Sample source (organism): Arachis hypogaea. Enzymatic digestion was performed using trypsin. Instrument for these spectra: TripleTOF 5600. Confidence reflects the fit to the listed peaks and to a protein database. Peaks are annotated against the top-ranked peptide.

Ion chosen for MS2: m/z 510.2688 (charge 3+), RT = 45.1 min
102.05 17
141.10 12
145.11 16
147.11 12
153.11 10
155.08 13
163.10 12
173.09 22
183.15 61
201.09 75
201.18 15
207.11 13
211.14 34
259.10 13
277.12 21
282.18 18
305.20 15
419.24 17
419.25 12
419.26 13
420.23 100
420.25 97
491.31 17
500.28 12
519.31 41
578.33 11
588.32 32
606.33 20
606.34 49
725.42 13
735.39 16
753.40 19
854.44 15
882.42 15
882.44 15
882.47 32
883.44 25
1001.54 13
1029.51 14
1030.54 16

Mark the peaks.
201.09: y2-18
277.12: FE internal
282.18: PIA internal
420.25: b1
491.31: a2
500.28: y5
519.31: b2
588.32: b3-18
606.34: b3
725.42: a4
735.39: b4-18
753.40: b4
882.47: b5
1029.51: b6

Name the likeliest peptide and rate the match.
(itraq8)-DVSFEFPIAEA (99%)

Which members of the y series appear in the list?
y5.